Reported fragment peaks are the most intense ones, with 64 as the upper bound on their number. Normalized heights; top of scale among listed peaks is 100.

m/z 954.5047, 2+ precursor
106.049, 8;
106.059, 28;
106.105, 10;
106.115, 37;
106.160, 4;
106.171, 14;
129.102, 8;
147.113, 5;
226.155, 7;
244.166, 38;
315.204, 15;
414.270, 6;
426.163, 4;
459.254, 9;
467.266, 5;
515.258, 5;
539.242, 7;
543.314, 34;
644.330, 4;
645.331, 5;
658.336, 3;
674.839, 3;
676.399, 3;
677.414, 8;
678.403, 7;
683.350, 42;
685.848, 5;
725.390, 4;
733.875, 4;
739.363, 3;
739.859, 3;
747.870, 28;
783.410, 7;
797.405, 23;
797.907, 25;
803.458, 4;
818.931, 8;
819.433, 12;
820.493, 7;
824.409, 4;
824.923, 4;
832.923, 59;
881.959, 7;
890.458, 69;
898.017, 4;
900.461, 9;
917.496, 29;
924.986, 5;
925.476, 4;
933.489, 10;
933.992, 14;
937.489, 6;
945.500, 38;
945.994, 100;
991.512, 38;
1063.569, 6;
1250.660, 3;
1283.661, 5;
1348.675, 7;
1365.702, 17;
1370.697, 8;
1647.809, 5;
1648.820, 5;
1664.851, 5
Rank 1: RGYRIVGDVAYDEVAPK
Match probability: 0.90
Mods: none; Theoretical neutral mass: 1906.9901 Da; Precursor error: +2.5 ppm; Intensity explained: 63%; Cleavages seen: 7 of 16; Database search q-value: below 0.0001; Protein: Bifunctional protein FolD (folD, B2UM17); Residues: 242-258; Residues the ladder does not order: R1-D8, V9-Y11
Peaks accounted for:
106.049, 8 [?];
106.059, 28 [?];
106.105, 10 [?];
106.115, 37 [?];
106.160, 4 [?];
106.171, 14 [?];
129.102, 8 [y1-H2O];
147.113, 5 [y1];
226.155, 7 [y2-H2O];
244.166, 38 [y2];
315.204, 15 [y3];
414.270, 6 [y4];
426.163, 4 [?];
459.254, 9 [b8++];
467.266, 5 [?];
515.258, 5 [?];
539.242, 7 [?];
543.314, 34 [y5];
644.330, 4 [?];
645.331, 5 [?];
658.336, 3 [y6];
674.839, 3 [b12-NH3++];
676.399, 3 [?];
677.414, 8 [?];
678.403, 7 [?];
683.350, 42 [b12++];
685.848, 5 [?];
725.390, 4 [?];
733.875, 4 [?];
739.363, 3 [b13-NH3++];
739.859, 3 [b13-NH3++ M+1];
747.870, 28 [b13++];
783.410, 7 [?];
797.405, 23 [b14++];
797.907, 25 [b14++ M+1];
803.458, 4 [?];
818.931, 8 [?];
819.433, 12 [?];
820.493, 7 [?];
824.409, 4 [b15-NH3++];
824.923, 4 [?];
832.923, 59 [b15++];
881.959, 7 [?];
890.458, 69 [?];
898.017, 4 [?];
900.461, 9 [b8-NH3];
917.496, 29 [b8];
924.986, 5 [?];
925.476, 4 [?];
933.489, 10 [?];
933.992, 14 [?];
937.489, 6 [?];
945.500, 38 [parent-H2O++];
945.994, 100 [parent-NH3++];
991.512, 38 [y9];
1063.569, 6 [?];
1250.660, 3 [b11];
1283.661, 5 [?];
1348.675, 7 [b12-NH3];
1365.702, 17 [b12];
1370.697, 8 [?];
1647.809, 5 [b15-NH3];
1648.820, 5 [b15-NH3 M+1];
1664.851, 5 [b15]

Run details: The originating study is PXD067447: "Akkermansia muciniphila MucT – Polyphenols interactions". Species: Akkermansia muciniphila ATCC BAA-835. Experimental condition: strain: MucT (ATCC BAA-835); material: cells; medium: basal medium; treatment: vehicle control; time: 12 h. Cleavage enzyme: trypsin. For these measurements the instrument was Orbitrap Exploris 480 and fragmentation was done by HCD.